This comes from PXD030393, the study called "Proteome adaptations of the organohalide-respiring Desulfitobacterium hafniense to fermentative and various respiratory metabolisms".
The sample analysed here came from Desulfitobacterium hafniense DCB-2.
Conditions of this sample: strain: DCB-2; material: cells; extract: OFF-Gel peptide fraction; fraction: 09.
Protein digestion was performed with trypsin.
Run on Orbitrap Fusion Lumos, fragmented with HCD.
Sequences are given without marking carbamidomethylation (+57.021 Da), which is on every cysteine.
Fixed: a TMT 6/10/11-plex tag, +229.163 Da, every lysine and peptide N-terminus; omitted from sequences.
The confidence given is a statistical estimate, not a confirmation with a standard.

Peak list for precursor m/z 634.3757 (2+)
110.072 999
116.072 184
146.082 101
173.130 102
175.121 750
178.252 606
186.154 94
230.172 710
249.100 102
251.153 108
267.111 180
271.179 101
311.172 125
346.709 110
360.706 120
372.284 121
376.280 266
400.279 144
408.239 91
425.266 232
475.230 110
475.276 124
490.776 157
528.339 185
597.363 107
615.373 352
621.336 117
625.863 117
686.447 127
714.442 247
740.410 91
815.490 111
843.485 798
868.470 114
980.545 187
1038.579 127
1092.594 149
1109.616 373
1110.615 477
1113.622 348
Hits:
1. GLQSVEHLR (confidence 99%)
Molecular formula: C52[13C]4H95N16[15N]O16
Calculated mass: 1266.7247 Da
Share of listed intensity explained: 63%
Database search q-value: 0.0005
Protein: Methyl-accepting chemotaxis sensory transducer with Cache sensor (Dhaf_1328, B8G266)
Taxon: Desulfitobacterium hafniense
Precursor neutral mass: 1266.737 Da
Ions assigned: 110.072: imm(H) | 175.121: y1 | 230.172: intact tag | 249.100: int(EH-18) | 251.153: int(HL) | 267.111: int(EH) | 271.179: y2-17 | 372.284: a2 | 400.279: b2 | 408.239: y3-17 | 425.266: y3 | 490.776: b7(2+) | 528.339: b3 | 597.363: b4-18 | 615.373: b4 | 625.863: precursor-17(2+) | 686.447: a5 | 714.442: b5 | 740.410: y6 | 815.490: a6 | 843.485: b6 | 868.470: y7 | 980.545: b7